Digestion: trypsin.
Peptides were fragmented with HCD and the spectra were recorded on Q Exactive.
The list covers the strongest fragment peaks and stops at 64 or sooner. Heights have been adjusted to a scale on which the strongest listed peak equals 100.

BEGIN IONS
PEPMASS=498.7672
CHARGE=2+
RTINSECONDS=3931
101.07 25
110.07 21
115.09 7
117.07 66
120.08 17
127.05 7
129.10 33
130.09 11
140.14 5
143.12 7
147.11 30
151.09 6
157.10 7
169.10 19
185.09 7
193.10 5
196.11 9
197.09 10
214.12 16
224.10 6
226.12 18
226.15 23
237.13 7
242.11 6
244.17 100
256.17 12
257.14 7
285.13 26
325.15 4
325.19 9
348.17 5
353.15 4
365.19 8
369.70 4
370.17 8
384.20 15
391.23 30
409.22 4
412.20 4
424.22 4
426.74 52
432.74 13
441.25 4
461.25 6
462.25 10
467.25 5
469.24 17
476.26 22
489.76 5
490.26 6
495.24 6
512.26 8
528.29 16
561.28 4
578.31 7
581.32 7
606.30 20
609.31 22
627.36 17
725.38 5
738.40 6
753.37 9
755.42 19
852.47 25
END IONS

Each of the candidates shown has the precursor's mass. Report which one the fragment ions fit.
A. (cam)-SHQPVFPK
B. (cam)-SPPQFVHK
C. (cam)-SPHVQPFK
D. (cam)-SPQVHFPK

D. Totals of matched b and y ions: 7 for A, 5 for B, 7 for C and 13 for D.

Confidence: highly likely
Fragment annotation:
| m/z | ion |
|---|---|
| 101.07 | Imm-Q |
| 110.07 | Imm-H |
| 117.07 | a1 |
| 120.08 | Imm-F |
| 129.10 | y1-H2O |
| 130.09 | y1-NH3 |
| 147.11 | y1 |
| 214.12 | a2 |
| 224.10 | b2-H2O |
| 226.12 | int(PQ) |
| 226.15 | y2-H2O |
| 237.13 | int(VH) |
| 242.11 | b2 |
| 244.17 | y2 |
| 257.14 | int(HF-CO) |
| 285.13 | int(HF) |
| 325.19 | int(PQV) |
| 353.15 | b3-NH3 |
| 365.19 | int(QVH) |
| 369.70 | y6-NH3²⁺ |
| 370.17 | b3 |
| 384.20 | int(VHF) |
| 391.23 | y3 |
| 426.74 | y7²⁺ |
| 441.25 | a4 |
| 462.25 | int(PQVH) |
| 469.24 | b4 |
| 489.76 | p-H2O²⁺ |
| 490.26 | p-H2O²⁺+i |
| 512.26 | int(QVHF) |
| 528.29 | y4 |
| 578.31 | a5 |
| 606.30 | b5 |
| 609.31 | int(PQVHF) |
| 627.36 | y5 |
| 725.38 | a6 |
| 738.40 | y6-NH3 |
| 753.37 | b6 |
| 755.42 | y6 |
| 852.47 | y7 |